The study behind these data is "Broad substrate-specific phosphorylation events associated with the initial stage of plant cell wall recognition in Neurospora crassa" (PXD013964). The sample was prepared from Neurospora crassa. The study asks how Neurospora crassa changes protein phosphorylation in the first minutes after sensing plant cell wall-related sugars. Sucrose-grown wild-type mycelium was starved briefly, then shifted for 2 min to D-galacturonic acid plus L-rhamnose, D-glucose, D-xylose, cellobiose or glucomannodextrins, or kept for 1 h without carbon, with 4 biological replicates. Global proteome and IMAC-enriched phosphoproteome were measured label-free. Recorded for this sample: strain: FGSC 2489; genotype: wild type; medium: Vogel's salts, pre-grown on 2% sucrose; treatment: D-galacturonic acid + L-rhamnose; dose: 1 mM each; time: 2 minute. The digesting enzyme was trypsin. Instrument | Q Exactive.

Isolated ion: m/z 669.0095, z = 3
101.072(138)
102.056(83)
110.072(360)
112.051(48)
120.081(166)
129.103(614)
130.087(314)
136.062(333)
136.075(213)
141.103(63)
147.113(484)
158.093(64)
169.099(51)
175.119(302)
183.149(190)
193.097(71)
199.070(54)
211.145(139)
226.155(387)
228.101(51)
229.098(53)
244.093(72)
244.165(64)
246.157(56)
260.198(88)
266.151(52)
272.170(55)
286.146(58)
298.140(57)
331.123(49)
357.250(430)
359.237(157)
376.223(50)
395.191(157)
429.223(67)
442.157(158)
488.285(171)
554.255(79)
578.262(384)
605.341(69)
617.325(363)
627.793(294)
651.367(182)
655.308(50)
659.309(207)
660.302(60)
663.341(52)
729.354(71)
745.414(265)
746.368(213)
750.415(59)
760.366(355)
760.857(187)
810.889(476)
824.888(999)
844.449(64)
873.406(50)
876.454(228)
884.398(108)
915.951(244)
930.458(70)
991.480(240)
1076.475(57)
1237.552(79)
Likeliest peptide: AGSGRPENDRDVPPAEPLK
Confidence in the match: confident
PTMs: none
Molecular formula: C84H137N27O30
Monoisotopic mass: 2004.0025 Da
Precursor mass error: +2.1 ppm
Share of listed intensity explained: 44%
Cleavages seen: 9 of 18
Measured neutral mass: 2004.007 Da
Stretches of unproven order: A1-R5, P6-E7, N8-D9, R10-D11, P13-A15
Ion assignments: 101.07 -> a2; 102.06 -> immonium E; 129.10 -> y1-H2O; 130.09 -> y1-NH3; 147.11 -> y1; 260.20 -> y2; 266.15 -> internal PPA; 298.14 -> internal PAE; 357.25 -> y3; 376.22 -> y7²⁺; 395.19 -> internal PPAE; 429.22 -> b5; 578.26 -> b11²⁺; 627.79 -> b12²⁺; 655.31 -> b7; 663.34 -> prec-NH3³⁺; 760.37 -> b15²⁺; 824.89 -> b16²⁺; 873.41 -> b17²⁺; 884.40 -> b9; 930.46 -> y17-NH3²⁺; 1237.55 -> b12-NH3